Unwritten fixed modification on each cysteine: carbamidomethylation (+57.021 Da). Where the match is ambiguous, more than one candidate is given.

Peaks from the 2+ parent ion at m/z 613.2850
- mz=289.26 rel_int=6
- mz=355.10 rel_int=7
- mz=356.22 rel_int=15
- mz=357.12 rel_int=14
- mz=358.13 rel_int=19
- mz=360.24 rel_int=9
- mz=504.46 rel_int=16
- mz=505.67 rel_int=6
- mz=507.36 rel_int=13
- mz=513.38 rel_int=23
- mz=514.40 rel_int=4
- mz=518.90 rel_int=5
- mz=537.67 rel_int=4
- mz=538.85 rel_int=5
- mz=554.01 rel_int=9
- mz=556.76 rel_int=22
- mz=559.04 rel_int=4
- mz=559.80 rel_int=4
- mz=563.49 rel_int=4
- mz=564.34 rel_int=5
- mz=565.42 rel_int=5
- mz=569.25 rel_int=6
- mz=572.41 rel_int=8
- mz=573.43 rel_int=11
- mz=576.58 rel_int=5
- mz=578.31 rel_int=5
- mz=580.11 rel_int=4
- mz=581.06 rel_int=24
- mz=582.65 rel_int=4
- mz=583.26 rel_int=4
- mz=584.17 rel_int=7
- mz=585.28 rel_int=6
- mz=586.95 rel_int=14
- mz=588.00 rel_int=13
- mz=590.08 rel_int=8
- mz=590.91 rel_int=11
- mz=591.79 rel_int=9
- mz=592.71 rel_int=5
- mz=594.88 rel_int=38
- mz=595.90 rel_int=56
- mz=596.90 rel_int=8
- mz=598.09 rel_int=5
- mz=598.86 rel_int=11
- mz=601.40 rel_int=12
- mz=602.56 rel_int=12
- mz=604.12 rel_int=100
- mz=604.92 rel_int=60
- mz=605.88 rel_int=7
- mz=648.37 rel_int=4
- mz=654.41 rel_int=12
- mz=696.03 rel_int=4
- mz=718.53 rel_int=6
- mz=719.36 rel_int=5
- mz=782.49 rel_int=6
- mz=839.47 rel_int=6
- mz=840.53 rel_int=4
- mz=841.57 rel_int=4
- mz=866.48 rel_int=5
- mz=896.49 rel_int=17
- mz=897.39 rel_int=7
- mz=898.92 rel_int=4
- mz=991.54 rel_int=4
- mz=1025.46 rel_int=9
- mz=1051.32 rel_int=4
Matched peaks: {"y2": 289.26, "y3": 360.24, "y4": 507.36, "y5": 654.41, "y6": 782.49, "y7": 839.47, "y8": 896.49, "y9": 1025.46, "y9 2+": 513.38, "y10 2+": 556.76, "b6": 572.41, "b7": 719.36, "b8": 866.48, "y9-H2O 2+": 504.46, "parent-H2O 2+": 604.12, "y7 M+1": 840.53, "y8 M+1": 897.39}
Candidate: LSEGGQM[Oxidation]FANR
ID confidence: 0.99
Modified residues: oxidation on M7 | Molecular formula: C50H80N16O18S | Calculated mass: 1224.5557 Da | Backbone bonds with an ion: 9 of 10 | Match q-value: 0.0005 | Observed mass: 1224.555 Da | Order not fixed by the main ion series: N10-R11

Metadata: Digested with trypsin. Tandem mass spectra were obtained on LTQ Orbitrap Velos by means of CID fragmentation. Fragment masses are of low resolution, good to about 0.5 m/z.